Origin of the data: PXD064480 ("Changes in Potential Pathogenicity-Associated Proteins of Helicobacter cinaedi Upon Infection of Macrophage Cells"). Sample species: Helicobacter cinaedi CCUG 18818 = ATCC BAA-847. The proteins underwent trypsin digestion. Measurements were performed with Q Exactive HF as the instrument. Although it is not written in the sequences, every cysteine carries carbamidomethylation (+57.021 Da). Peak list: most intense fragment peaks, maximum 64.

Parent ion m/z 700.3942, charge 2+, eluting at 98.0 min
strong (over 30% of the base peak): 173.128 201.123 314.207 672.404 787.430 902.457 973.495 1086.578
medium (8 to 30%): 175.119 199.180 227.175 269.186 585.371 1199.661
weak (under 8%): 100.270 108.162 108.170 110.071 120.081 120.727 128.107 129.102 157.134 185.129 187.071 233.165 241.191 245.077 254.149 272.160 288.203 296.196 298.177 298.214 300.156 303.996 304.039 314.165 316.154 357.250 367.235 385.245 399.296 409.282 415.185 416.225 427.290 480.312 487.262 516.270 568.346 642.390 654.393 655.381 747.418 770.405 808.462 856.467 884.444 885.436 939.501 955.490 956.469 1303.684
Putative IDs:
#1 SILLADDSPTVLR: secure
Modifications: none; Precursor mass error: +1.4 ppm; Explained intensity: 89%; Order not fixed by the main ion series: S1-I2, P9-V11
Annotation: 157.134 is internal-LA-CO; 173.128 is a2; 175.119 is y1; 185.129 is internal-LA; 187.071 is internal-AD; 199.180 is internal-IL-CO; 201.123 is b2; 227.175 is internal-IL; 288.203 is y2; 296.196 is b3-H2O; 298.177 is internal-PTV; 298.214 is internal-LLA; 300.156 is internal-LAD; 314.207 is b3; 399.296 is a4; 409.282 is b4-H2O; 415.185 is internal-LADD; 427.290 is b4; 568.346 is y5-NH3; 585.371 is y5; 654.393 is y6-H2O; 655.381 is y6-NH3; 672.404 is y6; 770.405 is y7-NH3; 787.430 is y7; 884.444 is y8-H2O; 885.436 is y8-NH3; 902.457 is y8; 955.490 is y9-H2O; 956.469 is y9-NH3; 973.495 is y9; 1086.578 is y10; 1199.661 is y11